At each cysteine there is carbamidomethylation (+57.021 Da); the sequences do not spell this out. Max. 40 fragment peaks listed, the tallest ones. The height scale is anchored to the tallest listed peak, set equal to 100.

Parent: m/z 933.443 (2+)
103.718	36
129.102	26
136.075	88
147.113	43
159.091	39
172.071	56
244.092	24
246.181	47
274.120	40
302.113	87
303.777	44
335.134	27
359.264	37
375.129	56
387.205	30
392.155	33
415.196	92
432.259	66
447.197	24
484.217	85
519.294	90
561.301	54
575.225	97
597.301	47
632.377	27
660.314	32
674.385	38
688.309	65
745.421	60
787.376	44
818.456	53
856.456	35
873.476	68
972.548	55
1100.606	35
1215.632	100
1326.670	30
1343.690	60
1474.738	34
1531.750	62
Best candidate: GNYGMQDQVQALEWVK - very high
Theoretical neutral mass: 1864.8778 Da
Backbone bonds with an ion: 14 of 15
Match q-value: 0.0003
Protein match: Uncharacterized protein LOC116305864 (LOC116305864, A0A6P8J0K9)
Observed mass: 1864.871 Da
Matched peaks: {"y1-H2O": 129.10, "Y immonium": 136.08, "y1": 147.11, "W immonium": 159.09, "b2": 172.07, "internal QD": 244.09, "y2": 246.18, "b3": 335.13, "b4-NH3": 375.13, "b4": 392.16, "internal EWV": 415.20, "y3": 432.26, "y4": 561.30, "y5": 674.39, "y6": 745.42, "y7-NH3": 856.46, "y7": 873.48, "y8": 972.55, "y9": 1100.61, "y10": 1215.63, "y11-NH3": 1326.67, "y11": 1343.69, "y12": 1474.74, "y13": 1531.75}

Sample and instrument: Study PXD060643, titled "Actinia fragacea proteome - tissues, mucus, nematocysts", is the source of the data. The sample was prepared from Actinia fragacea. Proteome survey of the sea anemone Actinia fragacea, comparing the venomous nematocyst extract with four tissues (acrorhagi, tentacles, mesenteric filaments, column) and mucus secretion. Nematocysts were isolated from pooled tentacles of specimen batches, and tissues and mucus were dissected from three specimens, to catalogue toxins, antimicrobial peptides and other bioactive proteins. The sample: extract: SDT buffer protein extract, trypsin digest. The peptides come from proteins digested with trypsin. Fragmentation: HCD; instrument: Q Exactive HF.